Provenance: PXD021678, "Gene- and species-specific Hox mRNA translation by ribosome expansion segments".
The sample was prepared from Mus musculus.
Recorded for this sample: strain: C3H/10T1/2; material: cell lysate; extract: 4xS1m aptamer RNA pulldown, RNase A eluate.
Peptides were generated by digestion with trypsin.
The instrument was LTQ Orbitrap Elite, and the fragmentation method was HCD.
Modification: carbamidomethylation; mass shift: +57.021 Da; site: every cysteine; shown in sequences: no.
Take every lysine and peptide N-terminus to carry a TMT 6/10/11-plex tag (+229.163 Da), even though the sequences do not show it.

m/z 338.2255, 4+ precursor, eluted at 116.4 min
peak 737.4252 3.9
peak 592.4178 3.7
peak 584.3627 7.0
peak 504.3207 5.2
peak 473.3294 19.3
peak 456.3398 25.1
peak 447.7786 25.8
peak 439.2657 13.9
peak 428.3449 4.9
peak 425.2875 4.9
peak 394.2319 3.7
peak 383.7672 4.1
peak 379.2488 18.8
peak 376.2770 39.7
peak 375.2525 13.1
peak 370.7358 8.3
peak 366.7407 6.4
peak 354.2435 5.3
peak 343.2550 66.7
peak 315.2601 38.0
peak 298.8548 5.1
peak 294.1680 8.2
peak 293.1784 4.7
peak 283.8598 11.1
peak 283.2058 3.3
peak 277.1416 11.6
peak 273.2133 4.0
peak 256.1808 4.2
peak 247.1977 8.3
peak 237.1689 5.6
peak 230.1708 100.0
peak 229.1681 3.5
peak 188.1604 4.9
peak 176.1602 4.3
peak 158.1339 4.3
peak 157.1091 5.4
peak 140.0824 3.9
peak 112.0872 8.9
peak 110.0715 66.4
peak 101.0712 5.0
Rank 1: LLHRQPK [0.99]
Chemical formula: C56[13C]8H110N16[15N]2O13
Share of listed intensity explained: 83%
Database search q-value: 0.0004
Protein: Eukaryotic translation initiation factor 2 subunit 2 (Eif2s2, Q99L45)
Residues: 226-232
Observed mass: 1348.873 Da
Order not fixed by the main ion series: none
Marked peaks:
peak 737.4252 3.9 = unknown
peak 592.4178 3.7 = unknown
peak 584.3627 7.0 = y3-NH3
peak 504.3207 5.2 = y6++
peak 473.3294 19.3 = y2
peak 456.3398 25.1 = b2
peak 447.7786 25.8 = y5++
peak 439.2657 13.9 = y5-NH3++
peak 428.3449 4.9 = a2
peak 425.2875 4.9 = unknown
peak 394.2319 3.7 = unknown
peak 383.7672 4.1 = unknown
peak 379.2488 18.8 = y4++
peak 376.2770 39.7 = y1
peak 375.2525 13.1 = b4++
peak 370.7358 8.3 = y4-NH3++
peak 366.7407 6.4 = b4-NH3++
peak 354.2435 5.3 = unknown
peak 343.2550 66.7 = b1
peak 315.2601 38.0 = a1
peak 298.8548 5.1 = y5+++
peak 294.1680 8.2 = int. HR
peak 293.1784 4.7 = unknown
peak 283.8598 11.1 = unknown
peak 283.2058 3.3 = unknown
peak 277.1416 11.6 = unknown
peak 273.2133 4.0 = unknown
peak 256.1808 4.2 = unknown
peak 247.1977 8.3 = unknown
peak 237.1689 5.6 = y2++
peak 230.1708 100.0 = whole tag
peak 229.1681 3.5 = unknown
peak 188.1604 4.9 = unknown
peak 176.1602 4.3 = unknown
peak 158.1339 4.3 = unknown
peak 157.1091 5.4 = unknown
peak 140.0824 3.9 = unknown
peak 112.0872 8.9 = imm R-NH3
peak 110.0715 66.4 = imm H
peak 101.0712 5.0 = imm Q